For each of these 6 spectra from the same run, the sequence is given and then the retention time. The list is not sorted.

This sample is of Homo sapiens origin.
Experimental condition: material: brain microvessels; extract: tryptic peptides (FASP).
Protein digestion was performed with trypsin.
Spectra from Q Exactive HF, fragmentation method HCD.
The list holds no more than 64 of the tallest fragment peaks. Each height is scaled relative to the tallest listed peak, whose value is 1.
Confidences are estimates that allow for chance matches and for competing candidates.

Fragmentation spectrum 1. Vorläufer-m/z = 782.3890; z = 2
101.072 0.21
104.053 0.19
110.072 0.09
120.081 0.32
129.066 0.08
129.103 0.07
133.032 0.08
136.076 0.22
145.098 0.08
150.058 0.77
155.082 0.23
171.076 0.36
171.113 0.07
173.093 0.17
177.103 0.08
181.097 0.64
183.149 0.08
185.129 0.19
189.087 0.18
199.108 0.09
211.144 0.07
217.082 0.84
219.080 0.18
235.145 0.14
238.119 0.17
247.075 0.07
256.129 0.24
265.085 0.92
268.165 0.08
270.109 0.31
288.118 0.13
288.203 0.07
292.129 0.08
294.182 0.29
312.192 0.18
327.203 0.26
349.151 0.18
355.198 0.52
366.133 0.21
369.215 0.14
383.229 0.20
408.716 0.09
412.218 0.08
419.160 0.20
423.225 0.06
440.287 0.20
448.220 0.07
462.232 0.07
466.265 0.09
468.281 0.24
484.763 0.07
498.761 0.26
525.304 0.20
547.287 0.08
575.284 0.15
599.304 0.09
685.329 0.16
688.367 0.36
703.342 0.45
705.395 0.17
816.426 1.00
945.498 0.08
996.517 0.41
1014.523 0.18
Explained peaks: 150.058 (y1 +M), 265.085 (y2 +D), 366.133 (y3 +T), 211.144 (b2 +IP), 369.215 (b4 +SA), 468.281 (b5 +V), 525.304 (b6 +G), 688.367 (b7 +Y), 816.426 (b8 +Q), 1014.523 (b10 +PT), 247.075 (y2-18), 419.160 (y4-18), 996.517 (b10-18), 183.149 (a2), 440.287 (a5), 238.119 (int. PSA-18), 256.129 (int. PSA), 270.109 (int. ATD-18), 288.118 (int. ATD), 294.182 (int. PTL-18), 312.192 (int. PTL), 349.151 (int. GYQ), 355.198 (int. PSAV), 383.229 (int. PTLA), 412.218 (int. PSAVG), 448.220 (int. VGYQ), 575.284 (int. PSAVGY), 599.304 (int. PTLATD), 101.072 (immonium Q), 104.053 (immonium M), 136.076 (immonium Y)
Hits:
1. IPSAVGYQPTLATDM 0.99
Elution time: 130.1 minutes

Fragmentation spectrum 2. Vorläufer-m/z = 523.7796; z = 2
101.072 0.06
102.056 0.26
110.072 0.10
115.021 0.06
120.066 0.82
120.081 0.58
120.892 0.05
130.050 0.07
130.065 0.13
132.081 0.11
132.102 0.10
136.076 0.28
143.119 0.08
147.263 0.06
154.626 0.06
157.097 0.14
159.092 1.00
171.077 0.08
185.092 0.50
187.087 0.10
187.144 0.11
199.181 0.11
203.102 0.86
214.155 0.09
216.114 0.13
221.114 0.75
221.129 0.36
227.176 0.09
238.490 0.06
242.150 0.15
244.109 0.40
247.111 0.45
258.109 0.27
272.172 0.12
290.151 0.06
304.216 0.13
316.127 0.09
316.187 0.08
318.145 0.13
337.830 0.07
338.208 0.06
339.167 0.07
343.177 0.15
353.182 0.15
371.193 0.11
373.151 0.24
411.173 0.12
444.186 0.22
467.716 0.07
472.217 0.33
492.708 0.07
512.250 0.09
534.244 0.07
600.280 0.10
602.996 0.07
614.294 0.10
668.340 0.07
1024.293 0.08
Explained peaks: 120.066 (y1 +T), 221.114 (y2 +T), 157.097 (b2 +VG), 343.177 (b3 +W), 472.217 (b4 +E), 600.280 (b5 +Q), 102.056 (y1-18), 203.102 (y2-18), 316.187 (y3-18), 353.182 (int. EQL-18), 371.193 (int. EQL), 373.151 (int. GWE), 444.186 (int. WEQ), 101.072 (immonium Q), 159.092 (immonium W)
Hits:
1. VGWEQLLTT 0.99
Elution time: 155.6 minutes

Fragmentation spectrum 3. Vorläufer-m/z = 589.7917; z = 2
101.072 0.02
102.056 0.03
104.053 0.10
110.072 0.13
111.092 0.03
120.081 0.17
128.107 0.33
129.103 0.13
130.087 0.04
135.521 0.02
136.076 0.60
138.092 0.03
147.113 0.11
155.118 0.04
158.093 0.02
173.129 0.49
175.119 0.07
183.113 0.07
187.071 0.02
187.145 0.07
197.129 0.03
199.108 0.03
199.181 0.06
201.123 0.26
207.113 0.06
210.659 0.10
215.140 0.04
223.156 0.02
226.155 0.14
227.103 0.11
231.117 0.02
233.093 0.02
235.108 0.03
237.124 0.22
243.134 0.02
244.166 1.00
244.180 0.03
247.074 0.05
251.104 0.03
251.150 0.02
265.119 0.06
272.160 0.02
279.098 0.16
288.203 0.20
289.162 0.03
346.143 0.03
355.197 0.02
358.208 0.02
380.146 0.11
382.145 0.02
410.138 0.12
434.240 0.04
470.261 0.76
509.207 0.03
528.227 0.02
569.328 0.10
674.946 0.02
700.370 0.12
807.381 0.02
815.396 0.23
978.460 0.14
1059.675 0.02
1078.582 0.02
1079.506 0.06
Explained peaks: 147.113 (y1 +K), 244.166 (y2 +P), 470.261 (y4 +PE), 569.328 (y5 +V), 700.370 (y6 +M), 815.396 (y7 +D), 978.460 (y8 +Y), 1079.506 (y9 +T), 201.123 (b2 +VT), 129.103 (y1-18), 130.087 (y1-17), 226.155 (y2-18), 355.197 (y3-18), 183.113 (b2-18), 173.129 (a2), 197.129 (int. VP), 199.108 (int. PE-28), 227.103 (int. PE), 231.117 (int. MV), 237.124 (int. TY-28), 247.074 (int. DM), 251.104 (int. YD-28), 265.119 (int. TY), 279.098 (int. YD), 346.143 (int. DMV), 380.146 (int. TYD), 410.138 (int. YDM), 509.207 (int. YDMV), 102.056 (immonium E), 104.053 (immonium M), 136.076 (immonium Y)
Hits:
1. VTYDMVPEPK 0.99
Elution time: 50.3 minutes

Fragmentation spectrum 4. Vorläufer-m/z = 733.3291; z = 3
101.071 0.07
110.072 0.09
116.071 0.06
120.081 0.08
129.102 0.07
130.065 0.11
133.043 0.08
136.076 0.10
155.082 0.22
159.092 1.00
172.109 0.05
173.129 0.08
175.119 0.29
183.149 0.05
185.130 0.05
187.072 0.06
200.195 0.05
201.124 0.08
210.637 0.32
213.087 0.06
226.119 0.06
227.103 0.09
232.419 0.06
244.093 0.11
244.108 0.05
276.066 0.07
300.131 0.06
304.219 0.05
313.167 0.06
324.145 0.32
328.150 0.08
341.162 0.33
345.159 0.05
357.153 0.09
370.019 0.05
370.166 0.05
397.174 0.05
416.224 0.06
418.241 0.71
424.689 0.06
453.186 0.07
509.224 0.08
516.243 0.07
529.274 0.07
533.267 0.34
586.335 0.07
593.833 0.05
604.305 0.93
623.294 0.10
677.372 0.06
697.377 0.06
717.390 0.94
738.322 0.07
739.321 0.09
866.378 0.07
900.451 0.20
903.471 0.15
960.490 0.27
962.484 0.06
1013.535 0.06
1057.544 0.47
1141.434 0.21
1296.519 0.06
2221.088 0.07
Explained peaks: 175.119 (y1 +R), 418.241 (y4 +GSV), 533.267 (y5 +D), 604.305 (y6 +A), 717.390 (y7 +L), 903.471 (y8 +W), 960.490 (y9 +G), 1057.544 (y10 +P), 529.274 (y10^2), 324.145 (b2 +WH), 453.186 (b3 +E), 623.294 (b5 +GL), 738.322 (b6 +D), 866.378 (b7 +Q), 1141.434 (b9 +C(+57.02)D), 172.109 (y3-18^2), 516.243 (y5-17), 424.689 (b7-18^2), 155.082 (int. PG), 185.130 (int. LA), 187.072 (int. EG), 213.087 (int. DP), 244.093 (int. DQ), 244.108 (int. GW), 276.066 (int. C(+57.02)D), 341.162 (int. PGW), 101.071 (immonium Q), 110.072 (immonium H), 133.043 (immonium C(cam)), 159.092 (immonium W)
Hits:
1. WHEGLDQC(+57.02)DPGWLADGSVR 0.99
Elution time: 108.5 minutes

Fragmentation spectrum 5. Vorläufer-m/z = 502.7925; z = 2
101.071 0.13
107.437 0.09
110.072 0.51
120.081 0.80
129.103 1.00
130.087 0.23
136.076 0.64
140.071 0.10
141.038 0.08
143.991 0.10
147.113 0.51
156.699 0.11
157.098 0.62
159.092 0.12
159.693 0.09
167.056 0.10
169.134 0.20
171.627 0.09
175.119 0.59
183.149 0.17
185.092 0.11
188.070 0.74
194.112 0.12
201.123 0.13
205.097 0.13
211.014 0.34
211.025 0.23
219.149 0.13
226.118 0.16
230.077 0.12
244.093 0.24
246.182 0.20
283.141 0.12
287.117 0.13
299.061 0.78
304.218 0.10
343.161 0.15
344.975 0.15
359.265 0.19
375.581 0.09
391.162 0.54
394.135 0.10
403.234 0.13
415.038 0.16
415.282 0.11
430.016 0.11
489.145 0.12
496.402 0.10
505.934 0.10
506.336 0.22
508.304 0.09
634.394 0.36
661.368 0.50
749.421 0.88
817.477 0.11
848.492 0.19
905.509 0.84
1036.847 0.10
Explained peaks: 147.113 (y1 +K), 246.182 (y2 +V), 359.265 (y3 +L), 506.336 (y4 +F), 634.394 (y5 +Q), 749.421 (y6 +D), 848.492 (y7 +V), 905.509 (y8 +G), 157.098 (b2 +VG), 130.087 (y1-17), 129.103 (a2), 343.161 (int. VDQ), 391.162 (int. DQF), 101.071 (immonium Q), 120.081 (immonium F)
Hits:
1. VGVDQFLVK 0.99
Elution time: 80.8 minutes

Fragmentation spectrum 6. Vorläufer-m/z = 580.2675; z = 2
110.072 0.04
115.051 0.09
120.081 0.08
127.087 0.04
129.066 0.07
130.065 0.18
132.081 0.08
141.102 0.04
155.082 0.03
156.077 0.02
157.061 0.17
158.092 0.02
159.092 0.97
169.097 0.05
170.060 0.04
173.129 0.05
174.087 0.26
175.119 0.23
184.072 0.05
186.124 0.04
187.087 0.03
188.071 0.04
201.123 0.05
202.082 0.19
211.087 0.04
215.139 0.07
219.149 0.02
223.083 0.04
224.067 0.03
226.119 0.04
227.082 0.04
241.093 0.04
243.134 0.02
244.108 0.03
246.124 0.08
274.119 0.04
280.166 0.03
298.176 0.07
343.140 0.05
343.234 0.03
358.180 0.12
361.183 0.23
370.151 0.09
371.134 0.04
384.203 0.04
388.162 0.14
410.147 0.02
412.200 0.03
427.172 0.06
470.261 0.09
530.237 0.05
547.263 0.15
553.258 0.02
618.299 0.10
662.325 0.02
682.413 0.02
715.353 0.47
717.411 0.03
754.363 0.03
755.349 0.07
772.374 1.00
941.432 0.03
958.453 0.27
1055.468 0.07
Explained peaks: 175.119 (y1 +R), 361.183 (y3 +GE), 547.263 (y4 +W), 618.299 (y5 +A), 715.353 (y6 +P), 358.180 (y6^2), 772.374 (y7 +G), 958.453 (y8 +W), 202.082 (b2 +NS), 388.162 (b3 +W), 158.092 (y1-17), 530.237 (y4-17), 754.363 (y7-18), 755.349 (y7-17), 941.432 (y8-17), 184.072 (b2-18), 370.151 (b3-18), 371.134 (b3-17), 427.172 (b4-18), 174.087 (a2), 127.087 (int. GP-28), 141.102 (int. PA-28), 155.082 (int. GP), 169.097 (int. PA), 226.119 (int. GPA), 244.108 (int. WG), 246.124 (int. SW-28), 274.119 (int. SW), 412.200 (int. WGPA), 159.092 (immonium W)
Hits:
1. NSWGPAWGER 0.99
Elution time: 60.3 minutes